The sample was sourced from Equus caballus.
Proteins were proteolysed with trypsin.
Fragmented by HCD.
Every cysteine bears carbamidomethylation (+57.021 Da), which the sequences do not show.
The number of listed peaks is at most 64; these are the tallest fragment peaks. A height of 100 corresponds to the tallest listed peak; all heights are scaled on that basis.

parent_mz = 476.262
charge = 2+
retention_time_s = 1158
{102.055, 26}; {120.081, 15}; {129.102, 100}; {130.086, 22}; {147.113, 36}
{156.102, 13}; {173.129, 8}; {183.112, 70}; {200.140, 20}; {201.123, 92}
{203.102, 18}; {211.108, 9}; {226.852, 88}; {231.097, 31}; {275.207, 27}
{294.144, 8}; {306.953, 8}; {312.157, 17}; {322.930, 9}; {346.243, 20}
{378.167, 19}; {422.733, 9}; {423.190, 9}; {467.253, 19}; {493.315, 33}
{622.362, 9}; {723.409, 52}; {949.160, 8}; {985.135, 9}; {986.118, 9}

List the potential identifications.
#1 EVTEFAKK | firm

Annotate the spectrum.
147.113 is y1 | 275.207 is y2 | 346.243 is y3 | 493.315 is y4 | 622.362 is y5 | 723.409 is y6 | 129.102 is y1-H2O | 130.086 is y1-NH3 | 211.108 is b2-H2O | 312.157 is b3-H2O | 102.055 is a1 | 201.123 is a2 | 467.253 is precursor-H2O²⁺ | 200.140 is int AK | 203.102 is int TE-CO | 231.097 is int TE | 378.167 is int TEF | 120.081 is imm(F)

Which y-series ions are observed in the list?
y1, y2, y3, y4, y5 and y6.

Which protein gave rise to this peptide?
Albumin (ALB, P35747), residues 69 to 76.

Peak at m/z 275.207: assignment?
m/z 275.207: y2, the last 2 residues (KK), charge 1+.

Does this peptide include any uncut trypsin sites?
Total missed: 1 (after K7).